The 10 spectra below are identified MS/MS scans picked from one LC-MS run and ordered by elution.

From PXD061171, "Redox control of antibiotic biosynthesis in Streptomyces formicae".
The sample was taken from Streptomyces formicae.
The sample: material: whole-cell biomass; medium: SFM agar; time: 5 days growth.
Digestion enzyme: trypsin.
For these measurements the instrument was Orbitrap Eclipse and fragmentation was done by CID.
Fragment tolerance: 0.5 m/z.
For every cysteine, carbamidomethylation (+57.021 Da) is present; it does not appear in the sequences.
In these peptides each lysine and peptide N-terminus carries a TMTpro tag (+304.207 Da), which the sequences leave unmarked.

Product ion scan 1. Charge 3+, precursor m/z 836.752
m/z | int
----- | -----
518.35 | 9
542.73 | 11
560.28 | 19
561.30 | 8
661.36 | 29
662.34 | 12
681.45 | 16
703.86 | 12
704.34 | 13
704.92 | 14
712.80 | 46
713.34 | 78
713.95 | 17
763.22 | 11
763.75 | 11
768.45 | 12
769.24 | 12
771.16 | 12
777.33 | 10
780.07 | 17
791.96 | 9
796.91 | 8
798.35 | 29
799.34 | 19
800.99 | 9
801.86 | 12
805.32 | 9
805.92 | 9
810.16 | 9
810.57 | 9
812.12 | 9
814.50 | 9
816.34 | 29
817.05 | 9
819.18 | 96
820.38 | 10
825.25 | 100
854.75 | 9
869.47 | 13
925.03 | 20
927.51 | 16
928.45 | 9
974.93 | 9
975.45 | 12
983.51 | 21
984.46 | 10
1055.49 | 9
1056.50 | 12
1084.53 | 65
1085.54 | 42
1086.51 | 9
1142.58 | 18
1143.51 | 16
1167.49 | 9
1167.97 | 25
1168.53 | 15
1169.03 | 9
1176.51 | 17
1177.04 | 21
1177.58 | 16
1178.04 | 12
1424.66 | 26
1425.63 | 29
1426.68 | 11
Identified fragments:
* 560.28 = y5
* 661.36 = y6
* 798.35 = y7
* 927.51 = y8
* 1055.49 = y9
* 1142.58 = y10
* 1424.66 = y13
* 713.34 = y13^2+
* 518.35 = b2
* 681.45 = b3
* 768.45 = b4
* 869.47 = b5
* 983.51 = b6
* 1084.53 = b7
* 975.45 = b15^2+
* 1167.49 = b19^2+
* 561.30 = y5 M+1
* 662.34 = y6 M+1
* 799.34 = y7 M+1
* 928.45 = y8 M+1
* 984.46 = b6 M+1
* 1085.54 = b7 M+1
* 1143.51 = y10 M+1
* 1425.63 = y13 M+1
Plausible peptides:
1. VNYSTNTPGQSQEHTGTQVR (prob. 99%)
Mods: only the fixed ones; Molecular formula: C98[13C]7H167N31[15N]2O38; From protein: Alkaline phosphatase (KY5_4199c, A0A291QCJ4); Observed mass: 2507.234 Da; Order not fixed by the main ion series: V1-N2, P8-Q10, G16-V19

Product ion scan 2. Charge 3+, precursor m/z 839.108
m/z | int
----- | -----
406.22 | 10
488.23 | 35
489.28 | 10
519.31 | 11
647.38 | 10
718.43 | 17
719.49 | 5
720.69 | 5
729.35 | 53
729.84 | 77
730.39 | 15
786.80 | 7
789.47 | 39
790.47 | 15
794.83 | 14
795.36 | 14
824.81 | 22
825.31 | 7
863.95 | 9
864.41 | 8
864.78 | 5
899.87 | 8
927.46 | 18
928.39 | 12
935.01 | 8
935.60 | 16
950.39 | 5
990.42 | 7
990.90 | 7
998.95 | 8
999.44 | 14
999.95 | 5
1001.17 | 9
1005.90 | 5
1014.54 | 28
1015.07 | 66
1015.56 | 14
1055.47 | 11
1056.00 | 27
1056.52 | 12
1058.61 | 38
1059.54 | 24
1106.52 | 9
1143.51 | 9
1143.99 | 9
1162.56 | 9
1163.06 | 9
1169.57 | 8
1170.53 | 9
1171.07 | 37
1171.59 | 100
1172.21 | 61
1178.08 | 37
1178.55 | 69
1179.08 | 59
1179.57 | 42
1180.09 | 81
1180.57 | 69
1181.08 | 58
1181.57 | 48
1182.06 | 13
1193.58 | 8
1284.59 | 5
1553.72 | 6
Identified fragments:
* 488.23 = y4
* 927.46 = y8
* 1170.53 = y10
* 729.84 = y13^2+
* 786.80 = y14^2+
* 863.95 = y16^2+
* 899.87 = y17^2+
* 935.01 = y18^2+
* 999.44 = y19^2+
* 1056.00 = y20^2+
* 406.22 = b1
* 519.31 = b2
* 647.38 = b3
* 718.43 = b4
* 789.47 = b5
* 1058.61 = b8
* 794.83 = b13^2+
* 1014.54 = b17^2+
* 1171.59 = b20^2+
* 1162.56 = b20-17^2+ or b20-18^2+
* 489.28 = y4 M+1
* 719.49 = b4 M+1
* 790.47 = b5 M+1
* 928.39 = y8 M+1
* 1059.54 = b8 M+1
Plausible peptides:
1. TIQAAPGDVTSSRPVNEPTDR (prob. 99%)
Mods: only the fixed ones; Molecular formula: C99[13C]7H176N30[15N]2O38; From protein: Sec-independent protein translocase protein TatA (tatA, A0A291Q4M5); Observed mass: 2514.302 Da; Order not fixed by the main ion series: P6-G7, V9-S11, S12-R13, P14-E17, P18-D20

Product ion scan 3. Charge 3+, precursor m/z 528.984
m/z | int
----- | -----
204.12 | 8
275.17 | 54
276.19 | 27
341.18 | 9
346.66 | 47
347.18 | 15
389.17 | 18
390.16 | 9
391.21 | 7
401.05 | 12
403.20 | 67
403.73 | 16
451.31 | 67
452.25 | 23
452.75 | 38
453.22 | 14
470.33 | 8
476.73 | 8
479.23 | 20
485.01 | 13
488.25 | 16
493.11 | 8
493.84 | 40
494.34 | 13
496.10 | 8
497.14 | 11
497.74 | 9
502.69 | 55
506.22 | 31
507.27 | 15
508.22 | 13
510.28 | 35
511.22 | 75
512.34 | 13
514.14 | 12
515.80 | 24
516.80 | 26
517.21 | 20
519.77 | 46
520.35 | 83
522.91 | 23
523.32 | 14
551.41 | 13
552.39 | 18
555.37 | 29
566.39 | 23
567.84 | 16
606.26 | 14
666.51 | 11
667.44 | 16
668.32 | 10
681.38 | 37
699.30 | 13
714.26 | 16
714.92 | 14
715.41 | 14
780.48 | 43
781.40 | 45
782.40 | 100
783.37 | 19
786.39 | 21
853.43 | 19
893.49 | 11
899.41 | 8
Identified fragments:
* 451.31 = y1
* 566.39 = y2
* 681.38 = y3
* 780.48 = y4
* 893.49 = y5
* 515.80 = y6^2+
* 555.37 = b2
* 346.66 = b3^2+
* 403.20 = b4^2+
* 452.75 = b5^2+
* 510.28 = b6^2+
* 567.84 = b7^2+
* 523.32 = parent-18^3+
* 452.25 = y1 M+1
Plausible peptides:
1. LHHLVDDK (prob. 99%)
Mods: only the fixed ones; Molecular formula: C59[13C]14H119N15[15N]4O19; From protein: DNA-directed RNA polymerase subunit beta (rpoB, A0A291QE99); Observed mass: 1583.930 Da; Order not fixed by the main ion series: L1-H2

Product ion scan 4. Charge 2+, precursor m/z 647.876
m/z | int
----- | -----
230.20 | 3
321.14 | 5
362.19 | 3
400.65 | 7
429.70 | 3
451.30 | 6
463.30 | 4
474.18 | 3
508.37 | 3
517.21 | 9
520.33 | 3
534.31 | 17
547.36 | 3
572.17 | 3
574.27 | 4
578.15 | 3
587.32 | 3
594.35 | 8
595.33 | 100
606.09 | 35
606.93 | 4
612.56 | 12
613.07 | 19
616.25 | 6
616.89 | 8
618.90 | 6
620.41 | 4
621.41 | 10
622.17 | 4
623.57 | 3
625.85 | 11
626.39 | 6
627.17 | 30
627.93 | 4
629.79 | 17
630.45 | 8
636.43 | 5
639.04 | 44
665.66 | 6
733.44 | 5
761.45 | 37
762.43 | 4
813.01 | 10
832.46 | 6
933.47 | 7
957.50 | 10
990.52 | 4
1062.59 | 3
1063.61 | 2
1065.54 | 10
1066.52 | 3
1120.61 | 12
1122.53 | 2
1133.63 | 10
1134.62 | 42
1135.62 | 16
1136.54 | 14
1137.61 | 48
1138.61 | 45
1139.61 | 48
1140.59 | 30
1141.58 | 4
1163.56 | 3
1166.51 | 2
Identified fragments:
* 534.31 = y4
* 832.46 = y7
* 933.47 = y8
* 362.19 = b1
* 463.30 = b2
* 520.33 = b3
* 761.45 = b5
* 957.50 = b7
* 1120.61 = b8
* 321.14 = y2-17
* 517.21 = y4-17
* 620.41 = a4
* 733.44 = a5
* 630.45 = b4-18 or y5-17
* 639.04 = parent-18^2+
* 762.43 = b5 M+1
Plausible peptides:
1. GTGQIPVYR (prob. 99%)
Mods: only the fixed ones; Molecular formula: C52[13C]7H96N14[15N]2O16; Observed mass: 1293.737 Da; Order not fixed by the main ion series: Q4-I5, P6-V7

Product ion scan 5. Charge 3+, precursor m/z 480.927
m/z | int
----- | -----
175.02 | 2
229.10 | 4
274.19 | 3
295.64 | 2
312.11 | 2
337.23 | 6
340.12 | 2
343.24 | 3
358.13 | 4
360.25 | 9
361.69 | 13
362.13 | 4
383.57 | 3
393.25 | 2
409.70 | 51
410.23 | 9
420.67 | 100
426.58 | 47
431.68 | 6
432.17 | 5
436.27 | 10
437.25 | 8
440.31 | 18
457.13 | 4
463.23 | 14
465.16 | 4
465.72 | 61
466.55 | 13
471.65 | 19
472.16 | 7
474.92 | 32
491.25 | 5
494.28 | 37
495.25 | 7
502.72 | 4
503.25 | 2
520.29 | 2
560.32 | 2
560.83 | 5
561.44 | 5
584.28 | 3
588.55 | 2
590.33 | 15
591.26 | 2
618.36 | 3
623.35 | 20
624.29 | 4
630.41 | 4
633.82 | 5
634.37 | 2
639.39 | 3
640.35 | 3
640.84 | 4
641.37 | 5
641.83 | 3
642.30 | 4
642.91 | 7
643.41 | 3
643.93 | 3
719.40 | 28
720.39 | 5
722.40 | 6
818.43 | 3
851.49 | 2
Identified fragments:
* 274.19 = y2
* 494.28 = y4
* 623.35 = y5
* 722.40 = y6
* 361.69 = y6^2+
* 851.49 = y7
* 426.58 = y7^2+
* 491.25 = b2
* 590.33 = b3
* 719.40 = b4
* 360.25 = b4^2+
* 818.43 = b5
* 409.70 = b5^2+
* 584.28 = b8^2+
* 633.82 = b9^2+
* 463.23 = a2
* 495.25 = y4 M+1
* 591.26 = b3 M+1
* 624.29 = y5 M+1
* 720.39 = b4 M+1
Plausible peptides:
1. DAVEVEGYVR (prob. 99%)
Mods: only the fixed ones; Molecular formula: C57[13C]7H102N14[15N]2O21; Observed mass: 1439.759 Da; Order not fixed by the main ion series: D1-A2, G7-Y8

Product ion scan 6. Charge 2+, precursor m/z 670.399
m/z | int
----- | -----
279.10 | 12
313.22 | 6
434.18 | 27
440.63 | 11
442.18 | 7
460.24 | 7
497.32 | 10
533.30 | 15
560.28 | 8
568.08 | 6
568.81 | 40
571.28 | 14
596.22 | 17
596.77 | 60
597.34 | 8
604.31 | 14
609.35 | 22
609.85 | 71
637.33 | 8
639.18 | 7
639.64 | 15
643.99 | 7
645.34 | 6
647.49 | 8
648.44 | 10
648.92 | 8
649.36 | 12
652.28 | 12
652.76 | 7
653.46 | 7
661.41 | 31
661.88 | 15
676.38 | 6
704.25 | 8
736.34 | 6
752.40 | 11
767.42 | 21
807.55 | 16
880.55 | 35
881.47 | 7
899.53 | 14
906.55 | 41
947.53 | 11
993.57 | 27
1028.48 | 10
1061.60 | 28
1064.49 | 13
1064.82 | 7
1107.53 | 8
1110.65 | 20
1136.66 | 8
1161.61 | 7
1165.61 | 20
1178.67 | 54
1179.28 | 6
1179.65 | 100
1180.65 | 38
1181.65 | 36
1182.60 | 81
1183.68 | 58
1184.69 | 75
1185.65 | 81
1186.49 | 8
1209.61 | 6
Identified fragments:
* 460.24 = y4
* 736.34 = y6
* 807.55 = y7
* 906.55 = y8
* 434.18 = b1
* 533.30 = b2
* 604.31 = b3
* 767.42 = b4
* 880.55 = b5
* 993.57 = b6
* 1064.49 = b7
* 1165.61 = b8
* 442.18 = y4-18
* 661.41 = parent-18^2+
* 881.47 = b5 M+1
Plausible peptides:
1. EVAYLLATR (prob. 99%)
Mods: only the fixed ones; Molecular formula: C55[13C]7H103N13[15N]2O17; From protein: LmbE family protein (KY5_0793c, A0A291Q247); Observed mass: 1338.783 Da; Order not fixed by the main ion series: none

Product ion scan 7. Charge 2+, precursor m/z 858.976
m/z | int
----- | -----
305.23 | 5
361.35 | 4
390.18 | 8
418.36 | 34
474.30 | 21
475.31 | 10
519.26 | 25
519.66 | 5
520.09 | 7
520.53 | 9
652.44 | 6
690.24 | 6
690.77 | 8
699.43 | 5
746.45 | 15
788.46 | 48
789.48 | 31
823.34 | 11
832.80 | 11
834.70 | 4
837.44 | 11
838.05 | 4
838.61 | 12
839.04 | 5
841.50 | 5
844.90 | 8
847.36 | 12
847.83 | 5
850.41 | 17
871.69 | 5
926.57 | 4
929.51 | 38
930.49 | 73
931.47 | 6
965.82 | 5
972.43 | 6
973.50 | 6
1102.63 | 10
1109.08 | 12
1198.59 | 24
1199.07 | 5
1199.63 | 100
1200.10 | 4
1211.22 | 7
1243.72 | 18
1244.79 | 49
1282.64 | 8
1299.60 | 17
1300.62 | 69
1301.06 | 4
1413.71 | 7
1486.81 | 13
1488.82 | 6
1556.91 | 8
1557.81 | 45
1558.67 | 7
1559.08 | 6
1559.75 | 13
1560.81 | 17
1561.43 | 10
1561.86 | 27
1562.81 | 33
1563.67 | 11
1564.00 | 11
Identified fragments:
* 361.35 = y3
* 474.30 = y4
* 929.51 = y9
* 1198.59 = y12
* 1299.60 = y13
* 418.36 = b1
* 519.26 = b2
* 788.46 = b5
* 972.43 = b7
* 1243.72 = b10
* 1282.64 = y13-17
* 390.18 = a1
* 789.48 = b5 M+1
Plausible peptides:
1. LTPGDALGVDLEGR (prob. 90%)
Mods: only the fixed ones; Molecular formula: C68[13C]7H126N18[15N]2O25; From protein: Ribulose-5-phosphate 4-epimerase-related epimerase and aldolase (KY5_1763c, A0A291Q4W4); Observed mass: 1715.937 Da; Order not fixed by the main ion series: P3-D5, A6-L7, G8-D10, E12-R14

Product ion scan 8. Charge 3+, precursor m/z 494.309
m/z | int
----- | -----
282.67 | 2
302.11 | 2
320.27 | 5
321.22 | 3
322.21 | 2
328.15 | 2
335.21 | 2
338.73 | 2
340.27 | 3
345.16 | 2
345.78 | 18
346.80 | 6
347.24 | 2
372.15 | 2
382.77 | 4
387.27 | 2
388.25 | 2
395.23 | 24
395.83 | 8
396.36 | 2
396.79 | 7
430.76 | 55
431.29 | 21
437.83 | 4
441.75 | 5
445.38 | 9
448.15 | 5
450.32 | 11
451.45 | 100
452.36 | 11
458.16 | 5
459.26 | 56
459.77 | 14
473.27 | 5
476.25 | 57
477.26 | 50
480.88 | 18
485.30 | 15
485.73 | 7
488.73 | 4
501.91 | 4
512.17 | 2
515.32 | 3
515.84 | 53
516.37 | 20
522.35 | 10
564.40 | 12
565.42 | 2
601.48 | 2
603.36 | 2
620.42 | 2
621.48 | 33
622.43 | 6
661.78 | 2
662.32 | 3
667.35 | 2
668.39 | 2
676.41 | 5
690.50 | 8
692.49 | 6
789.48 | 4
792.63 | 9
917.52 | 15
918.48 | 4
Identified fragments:
* 451.45 = y1
* 564.40 = y2
* 621.48 = y3
* 692.49 = y4
* 676.41 = b3
* 789.48 = b4
* 395.23 = b4^2+
* 430.76 = b5^2+
* 917.52 = b6
* 459.26 = b6^2+
* 515.84 = b7^2+
* 450.32 = b6-18^2+
* 452.36 = y1 M+1
* 565.42 = y2 M+1
* 622.43 = y3 M+1
* 918.48 = b6 M+1
Plausible peptides:
1. AWNLAGLK (prob. 99%)
Mods: only the fixed ones; Molecular formula: C57[13C]14H115N13[15N]4O16; From protein: cysteine-S-conjugate beta-lyase (KY5_7927c, A0A291QNB3); Observed mass: 1479.905 Da; Order not fixed by the main ion series: A1-N3

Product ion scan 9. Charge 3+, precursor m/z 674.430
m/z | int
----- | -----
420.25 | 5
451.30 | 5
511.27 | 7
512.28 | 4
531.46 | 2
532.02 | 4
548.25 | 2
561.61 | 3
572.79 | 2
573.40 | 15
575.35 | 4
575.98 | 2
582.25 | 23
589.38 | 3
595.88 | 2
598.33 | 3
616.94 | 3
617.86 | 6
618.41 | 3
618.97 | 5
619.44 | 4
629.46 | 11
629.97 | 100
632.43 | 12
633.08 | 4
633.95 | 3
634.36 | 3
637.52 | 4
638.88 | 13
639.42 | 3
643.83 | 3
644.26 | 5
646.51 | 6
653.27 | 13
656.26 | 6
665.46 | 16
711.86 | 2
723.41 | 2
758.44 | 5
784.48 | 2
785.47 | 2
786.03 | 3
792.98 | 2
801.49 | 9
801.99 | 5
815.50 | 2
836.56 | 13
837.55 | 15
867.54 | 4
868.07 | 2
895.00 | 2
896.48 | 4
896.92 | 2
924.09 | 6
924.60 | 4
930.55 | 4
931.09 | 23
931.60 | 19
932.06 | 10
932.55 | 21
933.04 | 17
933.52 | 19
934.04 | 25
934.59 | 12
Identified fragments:
* 758.44 = y6
* 801.49 = y11^2+
* 420.25 = b1
* 632.43 = b6^2+
Plausible peptides:
1. DQLGIKPLFLLR (prob. 90%)
Mods: only the fixed ones; Molecular formula: C83[13C]14H163N19[15N]4O22; From protein: asparagine synthase (glutamine-hydrolyzing) (KY5_0162c, A0A291Q0G2); Observed mass: 2020.268 Da; Order not fixed by the main ion series: Q2-K6, P7-R12

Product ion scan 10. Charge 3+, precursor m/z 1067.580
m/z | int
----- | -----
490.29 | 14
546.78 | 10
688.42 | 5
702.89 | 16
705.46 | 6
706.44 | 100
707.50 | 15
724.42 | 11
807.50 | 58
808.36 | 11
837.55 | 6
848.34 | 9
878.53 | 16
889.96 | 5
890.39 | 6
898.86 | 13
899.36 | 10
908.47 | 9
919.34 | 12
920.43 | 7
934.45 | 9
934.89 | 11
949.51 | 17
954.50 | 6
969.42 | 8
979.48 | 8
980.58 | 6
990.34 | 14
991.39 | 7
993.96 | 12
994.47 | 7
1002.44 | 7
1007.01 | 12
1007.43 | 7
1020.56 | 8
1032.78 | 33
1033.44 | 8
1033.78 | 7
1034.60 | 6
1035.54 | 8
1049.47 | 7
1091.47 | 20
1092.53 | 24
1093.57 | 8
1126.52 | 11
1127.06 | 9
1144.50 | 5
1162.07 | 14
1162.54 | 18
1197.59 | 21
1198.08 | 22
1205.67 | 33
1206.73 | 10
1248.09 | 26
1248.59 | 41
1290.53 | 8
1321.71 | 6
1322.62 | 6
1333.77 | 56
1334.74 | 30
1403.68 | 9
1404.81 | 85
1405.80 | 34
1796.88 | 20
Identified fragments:
* 706.44 = y4
* 807.50 = y5
* 878.53 = y6
* 949.51 = y7
* 1020.56 = y8
* 1321.71 = y10
* 1796.88 = y14
* 898.86 = y14^2+
* 934.89 = y15^2+
* 724.42 = b4
* 837.55 = b5
* 908.47 = b6
* 979.48 = b7
* 1092.53 = b8
* 546.78 = b8^2+
* 1205.67 = b9
* 1333.77 = b10
* 1404.81 = b11
* 702.89 = b11^2+
* 1091.47 = b17^2+
* 1126.52 = b18^2+
* 1162.54 = b19^2+
* 1198.08 = b20^2+
* 1248.59 = b21^2+
* 688.42 = y4-18
* 889.96 = y14-18^2+
* 490.29 = b2 or y2-18
* 707.50 = y4 M+1
* 808.36 = y5 M+1
* 980.58 = b7 M+1
* 1093.57 = b8 M+1
* 1322.62 = y10 M+1
* 1334.74 = b10 M+1
* 1405.80 = b11 M+1
Plausible peptides:
1. QGAYLAALLQAPSQYDWAAATPTGK (prob. 99%)
Mods: only the fixed ones; Molecular formula: C134[13C]14H228N32[15N]4O42; From protein: Multimodular transpeptidase-transglycosylase (KY5_5163, A0A291QEN7); Observed mass: 3199.718 Da; Order not fixed by the main ion series: Q1-Y4, P12-Y15, D16-W17, P22-K25